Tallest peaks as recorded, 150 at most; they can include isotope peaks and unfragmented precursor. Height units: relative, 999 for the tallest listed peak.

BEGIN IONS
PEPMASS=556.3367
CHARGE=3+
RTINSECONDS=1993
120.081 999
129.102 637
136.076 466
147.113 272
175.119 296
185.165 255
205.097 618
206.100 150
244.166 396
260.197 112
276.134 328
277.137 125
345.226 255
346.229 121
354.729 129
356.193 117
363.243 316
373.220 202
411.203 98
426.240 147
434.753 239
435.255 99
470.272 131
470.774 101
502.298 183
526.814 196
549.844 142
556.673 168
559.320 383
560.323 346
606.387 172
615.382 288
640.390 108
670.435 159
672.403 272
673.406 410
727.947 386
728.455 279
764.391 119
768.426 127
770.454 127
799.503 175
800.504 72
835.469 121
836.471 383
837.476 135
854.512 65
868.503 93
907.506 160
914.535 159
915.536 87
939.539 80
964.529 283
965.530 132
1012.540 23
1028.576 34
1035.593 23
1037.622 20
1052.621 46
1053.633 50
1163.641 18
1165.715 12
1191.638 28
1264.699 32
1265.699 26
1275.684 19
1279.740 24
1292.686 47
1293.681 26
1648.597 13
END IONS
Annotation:
- y1-H2O, 129.102
- y1, 147.113
- y2, 260.197
- internal-QNL, 356.193
- b7-NH3++, 426.240
- b7++, 434.753
- b7++ 13C, 435.255
- b8++, 470.272
- b8++ 13C, 470.774
- y4, 502.298
- b9++, 526.814
- y5, 615.382
- b5, 640.390
- y7, 799.503
- y7 13C, 800.504
- b7, 868.503
- y8, 914.535
- y8 13C, 915.536
- b8, 939.539
- b9-NH3, 1035.593
- b9, 1052.621
- b9 13C, 1053.633
- b10, 1165.715
- b11, 1279.740
Assignment: KLRQNLDALLNQLK
Estimated probability: 99%
PTMs: none | Elemental formula: C73H131N23O21 | Theoretical neutral mass: 1665.9890 Da | Mass error: -0.4 ppm | Matched intensity: 27% | Protein: Cytoplasmic dynein 1 heavy chain 1 (DYNC1H1, Q14204) | Location: 1358-1371 | Species: Homo sapiens | Stretches of unproven order: K1-N5

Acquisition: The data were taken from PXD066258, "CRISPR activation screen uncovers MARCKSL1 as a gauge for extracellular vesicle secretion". Material from Homo sapiens was analysed. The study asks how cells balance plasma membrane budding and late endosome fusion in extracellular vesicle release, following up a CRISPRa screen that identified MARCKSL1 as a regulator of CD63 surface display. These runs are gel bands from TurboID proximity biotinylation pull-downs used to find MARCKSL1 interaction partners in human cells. Protein cleavage by trypsin. Fragmentation was carried out by HCD.